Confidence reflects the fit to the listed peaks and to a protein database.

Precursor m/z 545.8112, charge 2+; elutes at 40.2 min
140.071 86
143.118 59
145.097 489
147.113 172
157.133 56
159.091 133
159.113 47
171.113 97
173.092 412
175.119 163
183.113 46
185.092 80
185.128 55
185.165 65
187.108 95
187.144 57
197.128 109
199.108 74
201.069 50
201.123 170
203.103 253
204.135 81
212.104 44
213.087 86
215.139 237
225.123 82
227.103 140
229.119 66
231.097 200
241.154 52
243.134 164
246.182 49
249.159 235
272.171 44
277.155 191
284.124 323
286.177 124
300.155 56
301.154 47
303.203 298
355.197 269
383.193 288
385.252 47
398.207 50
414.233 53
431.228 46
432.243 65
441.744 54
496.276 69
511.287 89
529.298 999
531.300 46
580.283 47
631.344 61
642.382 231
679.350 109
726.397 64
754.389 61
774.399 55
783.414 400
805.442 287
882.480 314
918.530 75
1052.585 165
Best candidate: TAIYLPEGVK, secure
Precursor error: +0.8 ppm | Intensity explained: 43% | Bond coverage: 8 of 9 | Organism: Madurella mycetomatis | Neutral mass: 1089.608 Da | Specificity: one end was not made by the enzyme | Residues the ladder does not order: T1-A2
Annotated peaks: a2 (145.097), y1 (147.113), b2 (173.092), y2 (246.182), internal-PEG (284.124), b3 (286.177), y3 (303.203), internal-PEGV (383.193), y4-H2O (414.233), b4-H2O (431.228), y4 (432.243), y5-H2O (511.287), y5 (529.298), y6 (642.382), y7 (805.442), y8 (918.530)

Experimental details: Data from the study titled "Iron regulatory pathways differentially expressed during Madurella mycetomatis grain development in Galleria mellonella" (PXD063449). Sampled organism(s): Madurella mycetomatis. Digested with trypsin. Note that the data were acquired on Q Exactive with HCD fragmentation.